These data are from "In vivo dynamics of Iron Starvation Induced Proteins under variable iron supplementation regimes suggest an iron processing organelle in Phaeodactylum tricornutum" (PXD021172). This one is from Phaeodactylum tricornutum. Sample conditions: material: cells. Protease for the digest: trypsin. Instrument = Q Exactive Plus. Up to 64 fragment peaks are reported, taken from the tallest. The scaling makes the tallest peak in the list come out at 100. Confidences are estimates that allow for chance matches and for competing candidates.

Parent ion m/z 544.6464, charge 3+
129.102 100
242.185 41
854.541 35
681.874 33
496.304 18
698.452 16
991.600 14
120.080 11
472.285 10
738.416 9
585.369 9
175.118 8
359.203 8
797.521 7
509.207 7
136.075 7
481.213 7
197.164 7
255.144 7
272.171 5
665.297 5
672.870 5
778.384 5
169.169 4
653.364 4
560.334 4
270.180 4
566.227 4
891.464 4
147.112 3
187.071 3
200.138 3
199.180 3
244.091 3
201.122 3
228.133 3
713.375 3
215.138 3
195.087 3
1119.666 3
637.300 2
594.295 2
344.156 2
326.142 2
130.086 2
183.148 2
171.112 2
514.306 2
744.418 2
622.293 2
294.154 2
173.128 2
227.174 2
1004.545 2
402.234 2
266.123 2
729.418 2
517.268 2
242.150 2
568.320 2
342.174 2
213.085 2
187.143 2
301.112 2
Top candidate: [+57.0215]-VLGGEGAHGVLILSPR
Match probability: 85%
Could also be: n/a
Mods: carbamidomethylation on the N-terminus
Theoretical neutral mass: 1630.9155 Da
Precursor error: +1.2 ppm
Neutral mass: 1630.917 Da
Residues the ladder does not order: G4-E5, G6-A7
Labelled peaks: 129.102 a(1), 171.112 int(LG), 173.128 int(LS-CO), 175.118 y(1), 187.071 int(GE), 195.087 int(HG), 199.180 int(LI-CO), 201.122 int(LS), 227.174 int(LI), 228.133 y(4)-NH3^2, 242.185 a(2), 244.091 int(GGE), 255.144 y(2)-NH3, 266.123 int(GAH), 270.180 b(2), 272.171 y(2), 294.154 int(HGV), 301.112 int(GGEG), 342.174 y(3)-NH3, 359.203 y(3), 472.285 y(4), 496.304 y(9)^2, 560.334 y(11)^2, 585.369 y(5), 653.364 y(13)^2, 672.870 y(14)-H2O^2, 681.874 y(14)^2, 698.452 y(6), 738.416 y(15)^2, 778.384 b(8), 797.521 y(7), 854.541 y(8), 991.600 y(9), 1119.666 y(11)